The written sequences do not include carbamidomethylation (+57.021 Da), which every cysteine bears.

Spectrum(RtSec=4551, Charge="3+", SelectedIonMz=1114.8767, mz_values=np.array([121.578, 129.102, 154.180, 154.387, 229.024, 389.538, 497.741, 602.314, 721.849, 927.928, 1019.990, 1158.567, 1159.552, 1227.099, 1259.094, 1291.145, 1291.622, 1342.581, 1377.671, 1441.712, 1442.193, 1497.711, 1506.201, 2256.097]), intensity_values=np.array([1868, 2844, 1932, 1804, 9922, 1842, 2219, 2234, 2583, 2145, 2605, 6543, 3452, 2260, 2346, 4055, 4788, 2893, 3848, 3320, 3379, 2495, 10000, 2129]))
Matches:
  KAATTEPETTQPEGVVVNGREEEQTAEEILS - 60%
Precursor neutral mass: 3341.608 Da
Matched peaks: 602.31 is b6, 1158.57 is b11, 1227.10 is b23^2, 1291.15 is b24^2, 1441.71 is b27^2, 1497.71 is b28-NH3^2, 1506.20 is b28^2

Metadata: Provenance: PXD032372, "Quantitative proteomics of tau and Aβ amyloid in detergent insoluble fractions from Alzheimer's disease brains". Source organism: Homo sapiens. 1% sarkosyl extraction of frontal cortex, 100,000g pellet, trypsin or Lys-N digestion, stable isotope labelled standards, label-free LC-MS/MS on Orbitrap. Sample conditions: material: frontal cortex; clinical group: Alzheimer's disease. The digestion used Lys-N. Instrument = Orbitrap Eclipse; fragmentation = HCD.